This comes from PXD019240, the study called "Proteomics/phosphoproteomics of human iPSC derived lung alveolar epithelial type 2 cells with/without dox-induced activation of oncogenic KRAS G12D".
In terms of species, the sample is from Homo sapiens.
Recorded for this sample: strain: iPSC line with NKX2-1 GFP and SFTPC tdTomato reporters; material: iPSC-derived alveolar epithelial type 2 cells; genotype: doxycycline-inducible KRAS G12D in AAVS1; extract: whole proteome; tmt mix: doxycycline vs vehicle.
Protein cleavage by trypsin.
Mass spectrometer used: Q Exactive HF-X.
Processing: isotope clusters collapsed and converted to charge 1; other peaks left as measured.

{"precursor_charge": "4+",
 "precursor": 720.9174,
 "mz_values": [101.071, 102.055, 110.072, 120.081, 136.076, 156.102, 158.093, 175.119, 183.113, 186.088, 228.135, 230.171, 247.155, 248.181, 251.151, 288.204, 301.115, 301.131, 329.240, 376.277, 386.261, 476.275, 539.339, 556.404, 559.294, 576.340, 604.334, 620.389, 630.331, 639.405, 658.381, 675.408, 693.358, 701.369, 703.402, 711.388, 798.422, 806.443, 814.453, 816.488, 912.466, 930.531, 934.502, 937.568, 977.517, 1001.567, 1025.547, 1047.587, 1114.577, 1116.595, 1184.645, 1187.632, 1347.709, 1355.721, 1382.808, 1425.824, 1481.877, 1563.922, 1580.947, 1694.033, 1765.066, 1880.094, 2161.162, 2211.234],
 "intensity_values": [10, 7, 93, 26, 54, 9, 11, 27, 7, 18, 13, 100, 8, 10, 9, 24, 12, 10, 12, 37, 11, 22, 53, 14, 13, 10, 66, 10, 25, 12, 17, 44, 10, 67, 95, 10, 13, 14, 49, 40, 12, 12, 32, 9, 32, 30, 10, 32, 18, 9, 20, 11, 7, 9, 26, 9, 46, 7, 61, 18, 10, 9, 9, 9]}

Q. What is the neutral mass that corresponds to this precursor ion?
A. Mass (neutral) 2879.640 Da, computed as (m/z − 1.00728) × 4.

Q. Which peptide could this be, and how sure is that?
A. (+229.16)-VM(+15.99)QVLNADAIVVK(+229.16)LNSGDYK(+229.16)
Assignment confidence: high

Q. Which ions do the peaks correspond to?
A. 101.071 [immonium Q], 136.076 [immonium Y], 158.093 [internal NA-CO], 186.088 [internal NA], 228.135 [internal QV], 230.171 [whole tag], 301.115 [internal NAD], 329.240 [b1], 376.277 [y1], 476.275 [b2], 539.339 [y2], 556.404 [internal VVK(+229.16)], 576.340 [a3], 604.334 [b3], 639.405 [b4-CH4SO], 675.408 [a4], 703.402 [b4], 711.388 [y4], 798.422 [y5], 816.488 [b5], 912.466 [y6], 930.531 [b6], 937.568 [b7-CH4SO], 1001.567 [b7], 1025.547 [y7], 1116.595 [b8], 1187.632 [b9], 1382.808 [y8], 1481.877 [y9], 1563.922 [y10-NH3], 1580.947 [y10], 1694.033 [y11], 1765.066 [y12], 1880.094 [y13]